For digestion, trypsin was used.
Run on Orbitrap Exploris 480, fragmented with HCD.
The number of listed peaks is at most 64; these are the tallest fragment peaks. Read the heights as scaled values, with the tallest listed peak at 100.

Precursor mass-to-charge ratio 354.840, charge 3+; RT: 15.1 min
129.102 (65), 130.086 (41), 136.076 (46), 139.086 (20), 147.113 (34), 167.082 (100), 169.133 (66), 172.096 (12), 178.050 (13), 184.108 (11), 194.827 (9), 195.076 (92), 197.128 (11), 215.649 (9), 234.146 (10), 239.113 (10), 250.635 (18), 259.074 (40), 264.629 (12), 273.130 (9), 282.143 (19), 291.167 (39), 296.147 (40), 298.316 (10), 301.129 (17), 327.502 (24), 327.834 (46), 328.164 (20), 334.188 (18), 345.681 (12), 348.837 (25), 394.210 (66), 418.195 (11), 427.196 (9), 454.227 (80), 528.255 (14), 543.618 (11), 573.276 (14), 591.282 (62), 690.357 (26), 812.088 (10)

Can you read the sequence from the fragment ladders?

The neutral mass is 1061.498 Da for the 3+ precursor at m/z 354.840.

Take water plus a proton (19.018) as the start and read the y series from the C-terminus:
y1 147.113: +128.095 = K
y2 234.146: +87.033 = S
y3 291.167: +57.021 = G
y4 454.227: +163.060 = Y
y5 591.282: +137.055 = H
y6 690.357: +99.075 = V
Last y ion to MH+: 372.15 = perhaps W + W

Together the steps give [gap 372.15]VHYGSK, with each open stretch written as its mass.

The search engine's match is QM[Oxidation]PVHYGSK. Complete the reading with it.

QM[Oxidation]P accounts for the 372.15 gap (calc. 372.147).
Peptide mass: 1061.496 Da (calculated).

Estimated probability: 99%
Peak assignments: {"y1-H2O": 129.102, "y1-NH3": 130.086, "imm. Y": 136.076, "y1": 147.113, "int(PV-CO)": 169.133, "int(PV)": 197.128, "y2": 234.146, "b2-NH3": 259.074, "y3": 291.167, "y5 2+": 296.147, "int(HY)": 301.129, "int(PVH)": 334.188, "y6 2+": 345.681, "precursor-H2O 3+": 348.837, "y7 2+": 394.210, "y4": 454.227, "y5-H2O": 573.276, "y5": 591.282, "y6": 690.357}